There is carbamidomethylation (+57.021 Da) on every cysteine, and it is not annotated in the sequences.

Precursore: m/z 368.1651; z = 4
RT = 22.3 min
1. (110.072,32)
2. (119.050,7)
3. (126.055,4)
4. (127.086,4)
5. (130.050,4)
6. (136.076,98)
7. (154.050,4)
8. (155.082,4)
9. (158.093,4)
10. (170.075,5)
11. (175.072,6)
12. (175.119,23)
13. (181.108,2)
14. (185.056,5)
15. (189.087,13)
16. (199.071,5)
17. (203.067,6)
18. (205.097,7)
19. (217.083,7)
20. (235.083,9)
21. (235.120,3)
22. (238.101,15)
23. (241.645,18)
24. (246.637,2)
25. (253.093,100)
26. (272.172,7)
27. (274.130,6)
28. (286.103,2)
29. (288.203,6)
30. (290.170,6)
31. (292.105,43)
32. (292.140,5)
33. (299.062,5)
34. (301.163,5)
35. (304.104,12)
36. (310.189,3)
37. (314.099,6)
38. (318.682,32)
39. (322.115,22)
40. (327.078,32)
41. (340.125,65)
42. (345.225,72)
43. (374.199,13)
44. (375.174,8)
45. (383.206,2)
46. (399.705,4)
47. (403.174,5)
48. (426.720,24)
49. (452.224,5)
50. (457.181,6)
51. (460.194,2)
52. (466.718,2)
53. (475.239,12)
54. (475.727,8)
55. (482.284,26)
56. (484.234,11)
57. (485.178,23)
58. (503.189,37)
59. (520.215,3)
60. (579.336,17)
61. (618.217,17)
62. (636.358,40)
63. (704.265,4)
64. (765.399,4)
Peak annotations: 110.07 is immonium H, 127.09 is internal GP-CO, 136.08 is immonium Y, 155.08 is internal GP, 158.09 is y1-NH3, 175.07 is internal DS-CO, 175.12 is y1, 185.06 is internal DS-H2O, 189.09 is internal SE-CO, 199.07 is internal SE-H2O, 203.07 is internal DS, 217.08 is internal SE, 235.08 is b2-H2O, 235.12 is internal PH, 241.65 is y4(2+), 253.09 is b2, 288.20 is y2, 290.17 is y5(2+), 292.14 is internal GPH, 318.68 is y6(2+), 322.12 is b3-H2O, 340.13 is b3, 345.23 is y3, 374.20 is y7-H2O(2+), 383.21 is y7(2+), 426.72 is y8(2+), 482.28 is y4, 484.23 is y9(2+), 485.18 is b4-H2O, 503.19 is b4, 579.34 is y5, 618.22 is b5, 636.36 is y6, 765.40 is y7
Hits:
1. HDSYDSEGPHGLR 0.99
Formula: C61H88N20O23 | Precursor mass error: -1.2 ppm | Share of listed intensity explained: 77% | Order taken from the database: H1-D2

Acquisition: The biological source of the sample is Homo sapiens. MS/MS fragmentation: HCD.